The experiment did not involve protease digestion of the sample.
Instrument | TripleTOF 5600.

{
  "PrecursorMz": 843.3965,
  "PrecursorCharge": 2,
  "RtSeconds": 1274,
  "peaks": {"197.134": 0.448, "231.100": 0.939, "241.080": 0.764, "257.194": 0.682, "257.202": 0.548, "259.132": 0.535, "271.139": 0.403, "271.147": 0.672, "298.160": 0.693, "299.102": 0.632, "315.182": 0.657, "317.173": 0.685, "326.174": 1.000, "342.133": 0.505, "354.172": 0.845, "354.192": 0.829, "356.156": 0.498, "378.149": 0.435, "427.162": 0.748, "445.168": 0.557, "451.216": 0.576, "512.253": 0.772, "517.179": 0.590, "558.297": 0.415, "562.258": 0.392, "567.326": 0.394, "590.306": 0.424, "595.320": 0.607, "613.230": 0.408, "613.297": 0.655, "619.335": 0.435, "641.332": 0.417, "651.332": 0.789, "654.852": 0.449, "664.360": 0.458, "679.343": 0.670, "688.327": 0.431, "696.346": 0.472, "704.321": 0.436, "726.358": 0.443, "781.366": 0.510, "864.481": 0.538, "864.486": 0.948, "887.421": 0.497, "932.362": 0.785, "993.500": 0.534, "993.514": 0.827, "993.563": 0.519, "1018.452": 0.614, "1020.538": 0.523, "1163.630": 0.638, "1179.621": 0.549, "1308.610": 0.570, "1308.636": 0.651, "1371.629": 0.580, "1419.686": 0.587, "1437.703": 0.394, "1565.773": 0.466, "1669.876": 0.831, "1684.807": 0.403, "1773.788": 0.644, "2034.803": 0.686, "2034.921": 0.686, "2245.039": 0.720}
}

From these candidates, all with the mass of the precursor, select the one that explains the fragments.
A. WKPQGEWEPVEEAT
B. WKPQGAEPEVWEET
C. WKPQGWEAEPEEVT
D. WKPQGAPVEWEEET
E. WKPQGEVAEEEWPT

WKPQGAPVEWEEET, candidate D.

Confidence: 99%
Identified fragments: y(2)-H2O+ (231.10); b(2)-NH3+ (298.16); b(2)+ (315.18); internal PVE (326.17); y(3)+ (378.15); internal PVEW (512.25); b(10)++ (590.31); b(6)-NH3+ (651.33); b(11)++ (654.85); b(8)+ (864.48); b(9)+ (993.51); y(8)+ (1018.45); b(10)+ (1179.62); b(11)+ (1308.64); y(12)+ (1371.63); b(12)-H2O+ (1419.69); b(12)+ (1437.70)